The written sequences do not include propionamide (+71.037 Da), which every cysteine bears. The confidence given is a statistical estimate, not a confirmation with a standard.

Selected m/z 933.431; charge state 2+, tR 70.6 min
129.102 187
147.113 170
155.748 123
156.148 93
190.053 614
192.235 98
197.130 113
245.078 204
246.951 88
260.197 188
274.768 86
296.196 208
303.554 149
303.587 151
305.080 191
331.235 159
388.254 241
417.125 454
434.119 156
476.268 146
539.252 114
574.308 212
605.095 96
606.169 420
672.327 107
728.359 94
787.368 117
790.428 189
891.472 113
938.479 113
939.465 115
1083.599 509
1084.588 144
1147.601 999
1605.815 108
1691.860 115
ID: [Acetyl]-M[Oxidation]DEDGLPLM[Oxidation]GSGIDLTK [confident]
Molecular formula: C77H128N18O31S2
Explained intensity: 60%
Backbone bonds with an ion: 8 of 16
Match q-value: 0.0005
Protein's organism: Bos taurus
Measured neutral mass: 1864.847 Da
Order not fixed by the main ion series: D4-G5, P7-M9, G10-I13, D14-T16
What each peak is: 147.113 y1; 476.268 y4; 790.428 y8; 1147.601 y11; 574.308 y11++; 190.053 b1; 305.080 b2; 434.119 b3; 606.169 b5; 129.102 y1-H2O; 1083.599 y11-CH4SO; 245.078 DE internal; 417.125 DEDG internal

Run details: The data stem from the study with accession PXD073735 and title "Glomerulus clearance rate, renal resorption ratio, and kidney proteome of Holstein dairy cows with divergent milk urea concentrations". Species: Bos taurus. Protease used: trypsin. Instrument: Q Exactive HF.